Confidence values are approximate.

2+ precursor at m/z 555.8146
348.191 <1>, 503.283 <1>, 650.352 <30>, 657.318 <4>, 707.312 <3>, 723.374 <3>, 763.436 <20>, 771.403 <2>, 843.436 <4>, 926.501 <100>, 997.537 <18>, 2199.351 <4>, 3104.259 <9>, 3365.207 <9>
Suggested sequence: IAYLFEAVGK - 99%
Calculated mass: 1109.6121 Da | Bond coverage: 5 of 9 | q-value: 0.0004 | From protein: Rubrerythrin (rbr, Q18A24) | Taxon: Clostridioides difficile | Order not shown by the fragments: E6-K10
Matched peaks:
- y5, 503.283
- y6, 650.352
- y7, 763.436
- y8, 926.501
- y9, 997.537
- b3, 348.191

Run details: Organism of origin: Clostridioides difficile 630. Conditions of this sample: strain: 630; method: 15N metabolic labelling; ZIC-HILIC fractionation; nanoLC FT-ICR MS/MS. The digesting enzyme was trypsin.